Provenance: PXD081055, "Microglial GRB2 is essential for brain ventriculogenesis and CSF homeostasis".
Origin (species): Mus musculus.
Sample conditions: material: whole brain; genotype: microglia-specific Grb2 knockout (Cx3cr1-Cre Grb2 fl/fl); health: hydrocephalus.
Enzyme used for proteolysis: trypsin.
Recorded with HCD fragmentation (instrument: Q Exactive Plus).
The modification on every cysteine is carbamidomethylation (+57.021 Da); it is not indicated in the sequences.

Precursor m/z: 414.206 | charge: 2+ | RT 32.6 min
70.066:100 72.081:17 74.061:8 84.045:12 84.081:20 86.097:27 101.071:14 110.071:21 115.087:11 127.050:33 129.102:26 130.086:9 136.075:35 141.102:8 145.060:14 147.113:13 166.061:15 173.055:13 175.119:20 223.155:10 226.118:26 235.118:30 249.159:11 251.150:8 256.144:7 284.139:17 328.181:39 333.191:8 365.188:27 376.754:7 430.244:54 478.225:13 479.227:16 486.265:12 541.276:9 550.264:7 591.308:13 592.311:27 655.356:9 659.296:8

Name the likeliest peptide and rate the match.
GDPQPWK (prob. 0.95)

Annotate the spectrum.
70.066 -> Imm-P; 84.045 -> Imm-Q-NH3; 84.081 -> Imm-K-NH3; 101.071 -> Imm-Q; 129.102 -> y1-H2O; 130.086 -> y1-NH3; 145.060 -> a2; 147.113 -> y1; 173.055 -> b2; 328.181 -> y5++; 333.191 -> y2; 430.244 -> y3; 541.276 -> y4-NH3; 655.356 -> y5

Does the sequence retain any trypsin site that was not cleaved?
Missed sites: 0.

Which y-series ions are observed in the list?
y1, y2, y3 and y5.